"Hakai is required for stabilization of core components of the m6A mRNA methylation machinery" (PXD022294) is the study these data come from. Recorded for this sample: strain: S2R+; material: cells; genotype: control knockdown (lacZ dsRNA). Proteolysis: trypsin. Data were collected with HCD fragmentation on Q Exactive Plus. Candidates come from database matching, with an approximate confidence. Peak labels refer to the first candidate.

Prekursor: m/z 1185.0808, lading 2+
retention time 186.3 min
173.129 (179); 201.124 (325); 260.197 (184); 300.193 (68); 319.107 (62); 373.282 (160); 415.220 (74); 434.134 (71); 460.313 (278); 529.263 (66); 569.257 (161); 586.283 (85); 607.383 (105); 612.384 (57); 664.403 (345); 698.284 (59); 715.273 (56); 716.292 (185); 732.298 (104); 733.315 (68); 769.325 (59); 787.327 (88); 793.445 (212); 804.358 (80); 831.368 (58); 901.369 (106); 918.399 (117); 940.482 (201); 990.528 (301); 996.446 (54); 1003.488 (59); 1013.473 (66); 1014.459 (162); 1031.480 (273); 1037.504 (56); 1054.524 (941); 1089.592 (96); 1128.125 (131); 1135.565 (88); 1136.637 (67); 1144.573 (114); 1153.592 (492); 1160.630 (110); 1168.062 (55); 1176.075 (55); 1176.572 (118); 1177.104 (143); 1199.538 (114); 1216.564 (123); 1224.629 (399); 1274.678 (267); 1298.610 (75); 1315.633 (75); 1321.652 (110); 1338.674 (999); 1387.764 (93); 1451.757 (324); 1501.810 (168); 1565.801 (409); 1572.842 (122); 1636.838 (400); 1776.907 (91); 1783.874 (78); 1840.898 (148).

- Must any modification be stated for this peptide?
  Yes, it bears oxidation on M7 and oxidation on M15.

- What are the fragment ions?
  y(2) (260.197) | y(3) (373.282) | y(4) (460.313) | y(5) (607.383) | y(6) (664.403) | y(7) (793.445) | y(8) (940.482) | y(9) (1054.524) | y(10) (1153.592) | y(11) (1224.629) | y(12) (1338.674) | y(13) (1451.757) | y(14) (1565.801) | y(15) (1636.838) | y(16) (1783.874) | y(17) (1840.898) | b(2) (201.124) | b(3) (300.193) | b(4) (415.220) | b(5) (529.263) | b(6) (586.283) | b(7) (733.315) | b(8) (804.358) | b(9) (918.399) | b(10) (1031.480) | b(12) (1216.564) | b(13) (1315.633) | y(9)-CH4SO (990.528) | y(9)-NH3 (1037.504) | y(10)-CH4SO (1089.592) | y(11)-CH4SO (1160.630) | y(12)-CH4SO (1274.678) | y(12)-NH3 (1321.652) | y(13)-CH4SO (1387.764) | y(14)-CH4SO (1501.810) | y(15)-CH4SO (1572.842) | y(17)-CH4SO (1776.907) | b(6)-NH3 (569.257) | b(7)-NH3 (716.292) | b(8)-NH3 (787.327) | b(9)-NH3 (901.369) | b(10)-H2O (1013.473) | b(10)-NH3 (1014.459) | b(12)-NH3 (1199.538) | b(13)-NH3 (1298.610) | a(2) (173.129) | a(10) (1003.488) | precursor-H2O 2+ (1176.075) | precursor-NH3 2+ (1176.572) | NGM(ox) internal (319.107) | DNGM(ox) internal (434.134)

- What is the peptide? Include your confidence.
  SLVDNGM(ox)ANINAVNM(ox)EGFSLLK
Confidence: very strong